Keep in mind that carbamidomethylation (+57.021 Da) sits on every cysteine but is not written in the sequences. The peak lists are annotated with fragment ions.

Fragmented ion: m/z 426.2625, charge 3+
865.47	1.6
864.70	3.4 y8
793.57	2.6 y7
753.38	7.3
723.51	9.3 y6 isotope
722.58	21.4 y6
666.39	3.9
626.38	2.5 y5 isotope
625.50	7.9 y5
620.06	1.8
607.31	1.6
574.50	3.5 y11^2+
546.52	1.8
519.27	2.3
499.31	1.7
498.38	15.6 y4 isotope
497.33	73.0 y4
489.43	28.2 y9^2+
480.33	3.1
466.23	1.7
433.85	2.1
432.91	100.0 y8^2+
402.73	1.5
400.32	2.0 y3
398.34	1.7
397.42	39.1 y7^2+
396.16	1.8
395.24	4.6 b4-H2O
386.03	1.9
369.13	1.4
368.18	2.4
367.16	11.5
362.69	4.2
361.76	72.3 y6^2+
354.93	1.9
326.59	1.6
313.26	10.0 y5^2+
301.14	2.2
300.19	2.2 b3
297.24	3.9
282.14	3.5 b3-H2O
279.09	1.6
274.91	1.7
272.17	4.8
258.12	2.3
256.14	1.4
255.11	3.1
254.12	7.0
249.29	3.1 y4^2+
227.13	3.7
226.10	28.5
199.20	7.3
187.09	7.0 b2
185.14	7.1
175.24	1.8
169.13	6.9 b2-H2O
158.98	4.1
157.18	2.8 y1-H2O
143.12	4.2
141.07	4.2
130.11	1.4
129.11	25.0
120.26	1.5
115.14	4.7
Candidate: EGLIAAPKPKPR
Reliability: 0.99
Calculated monoisotopic mass: 1275.7663 Da
Precursor mass error: -0.5 ppm
Intensity explained: 70%
Backbone bonds with an ion: 9 of 11
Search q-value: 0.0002
Observed mass: 1275.766 Da

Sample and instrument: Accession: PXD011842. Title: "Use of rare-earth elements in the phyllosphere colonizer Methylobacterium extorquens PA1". In terms of species, the sample is from Methylorubrum extorquens PA1. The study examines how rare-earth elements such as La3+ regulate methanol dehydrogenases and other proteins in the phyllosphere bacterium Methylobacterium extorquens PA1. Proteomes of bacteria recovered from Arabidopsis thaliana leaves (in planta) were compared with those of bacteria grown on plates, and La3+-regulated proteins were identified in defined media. The sample: strain: PA1; material: bacterial cells. Protease for the digest: trypsin. MS/MS on Orbitrap Fusion, fragmentation by HCD. MS2 resolution: low (0.5 m/z tolerance).